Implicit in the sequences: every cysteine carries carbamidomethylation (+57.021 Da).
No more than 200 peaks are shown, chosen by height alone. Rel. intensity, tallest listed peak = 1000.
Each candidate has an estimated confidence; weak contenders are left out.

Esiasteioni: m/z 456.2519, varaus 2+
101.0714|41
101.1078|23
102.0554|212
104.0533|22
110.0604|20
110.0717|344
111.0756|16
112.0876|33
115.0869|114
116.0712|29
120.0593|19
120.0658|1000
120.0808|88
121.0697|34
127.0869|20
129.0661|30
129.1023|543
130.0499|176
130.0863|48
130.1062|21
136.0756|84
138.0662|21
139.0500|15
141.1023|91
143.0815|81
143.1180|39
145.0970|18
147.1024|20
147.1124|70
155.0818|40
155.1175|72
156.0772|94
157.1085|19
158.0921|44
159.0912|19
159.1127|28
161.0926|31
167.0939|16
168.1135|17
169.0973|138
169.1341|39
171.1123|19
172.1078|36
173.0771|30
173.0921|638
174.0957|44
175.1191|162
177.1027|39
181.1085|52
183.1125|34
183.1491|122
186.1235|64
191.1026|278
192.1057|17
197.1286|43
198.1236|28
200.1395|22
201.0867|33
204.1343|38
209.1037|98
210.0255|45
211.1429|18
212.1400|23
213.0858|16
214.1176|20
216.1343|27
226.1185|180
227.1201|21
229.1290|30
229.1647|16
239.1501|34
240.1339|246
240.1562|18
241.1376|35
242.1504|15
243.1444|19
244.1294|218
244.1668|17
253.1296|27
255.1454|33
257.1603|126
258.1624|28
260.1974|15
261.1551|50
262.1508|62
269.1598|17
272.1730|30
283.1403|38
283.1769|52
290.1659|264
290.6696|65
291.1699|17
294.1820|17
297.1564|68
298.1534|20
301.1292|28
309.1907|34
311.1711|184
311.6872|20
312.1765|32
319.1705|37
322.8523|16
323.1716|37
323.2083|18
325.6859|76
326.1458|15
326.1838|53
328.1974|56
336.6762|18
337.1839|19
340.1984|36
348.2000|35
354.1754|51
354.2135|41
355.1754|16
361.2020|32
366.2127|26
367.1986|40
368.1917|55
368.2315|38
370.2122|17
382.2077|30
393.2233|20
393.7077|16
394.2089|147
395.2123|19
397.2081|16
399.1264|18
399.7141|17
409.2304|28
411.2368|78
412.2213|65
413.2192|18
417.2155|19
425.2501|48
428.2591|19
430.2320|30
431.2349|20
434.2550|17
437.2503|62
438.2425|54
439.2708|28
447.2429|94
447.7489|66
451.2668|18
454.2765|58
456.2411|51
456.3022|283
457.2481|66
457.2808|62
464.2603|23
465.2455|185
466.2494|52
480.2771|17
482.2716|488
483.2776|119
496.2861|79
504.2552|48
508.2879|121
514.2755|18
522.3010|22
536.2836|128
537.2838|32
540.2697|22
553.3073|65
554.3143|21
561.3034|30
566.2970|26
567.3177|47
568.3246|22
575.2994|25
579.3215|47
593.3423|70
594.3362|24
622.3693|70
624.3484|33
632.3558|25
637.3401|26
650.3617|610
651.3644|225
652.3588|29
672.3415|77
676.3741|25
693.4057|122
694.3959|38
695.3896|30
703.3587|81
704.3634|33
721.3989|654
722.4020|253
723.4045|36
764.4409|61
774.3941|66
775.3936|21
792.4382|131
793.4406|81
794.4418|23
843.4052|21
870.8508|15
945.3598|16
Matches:
1. KGAPGAPAAAT [0.99]
Mods: none
Molecular formula: C39H66N12O13
Theoretical neutral mass: 910.4872 Da
Precursor error: +2.2 ppm
Share of listed intensity explained: 57%
Bond coverage: 9 of 10
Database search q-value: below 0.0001
Protein match: 28 kDa inner dynein arm light chain, axonemal (IDA4, Q39604)
Protein positions: 243-253
Taxon: Chlamydomonas reinhardtii
Precursor neutral mass: 910.489 Da
Identified fragments: [(101.0714, "GA-CO internal"), (101.1078, "a1"), (102.0554, "y1-H2O"), (115.0869, "AA-CO internal"), (120.0658, "y1"), (121.0697, "y1 13C"), (127.0869, "PG-CO internal"), (129.0661, "GA internal"), (143.0815, "AA internal"), (155.0818, "PG internal"), (168.1135, "b2-H2O"), (169.0973, "b2-NH3"), (173.0921, "y2-H2O"), (174.0957, "y2-H2O 13C"), (186.1235, "b2"), (191.1026, "y2"), (192.1057, "y2 13C"), (214.1176, "AAA internal"), (226.1185, "GAP internal"), (227.1201, "GAP internal 13C"), (229.1647, "a3"), (239.1501, "b3-H2O"), (240.1339, "b3-NH3"), (241.1376, "b3-NH3 13C"), (244.1294, "y3-H2O"), (257.1603, "b3"), (258.1624, "b3 13C"), (283.1403, "GAPG internal"), (290.1659, "b7++"), (290.6696, "b7++ 13C"), (291.1699, "b7++ 13C2"), (297.1564, "APGA internal"), (311.1711, "APAA internal"), (312.1765, "APAA internal 13C"), (323.1716, "PGAP internal"), (325.6859, "b8++"), (337.1839, "b4-NH3"), (354.2135, "b4"), (361.2020, "b9++"), (393.2233, "b5-H2O"), (394.2089, "b5-NH3"), (395.2123, "b5-NH3 13C"), (411.2368, "b5"), (412.2213, "y5-H2O"), (430.2320, "y5"), (447.2429, "p-H2O++"), (447.7489, "p-H2O++ 13C"), (454.2765, "a6"), (464.2603, "b6-H2O"), (465.2455, "b6-NH3"), (466.2494, "b6-NH3 13C"), (482.2716, "b6"), (483.2776, "b6 13C"), (579.3215, "b7"), (622.3693, "a8"), (632.3558, "b8-H2O"), (650.3617, "b8"), (651.3644, "b8 13C"), (693.4057, "a9"), (721.3989, "b9"), (722.4020, "b9 13C"), (723.4045, "b9 13C2"), (764.4409, "a10"), (792.4382, "b10"), (793.4406, "b10 13C"), (794.4418, "b10 13C2")]

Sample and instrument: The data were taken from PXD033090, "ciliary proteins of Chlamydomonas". The sample originates from Chlamydomonas reinhardtii. Sample details: strain: 21gr (CC-1690, mt+); genotype: wild type; material: cilia. Proteins were cut into peptides with trypsin. The fragmentation method was HCD, and the measurements were made on Q Exactive HF.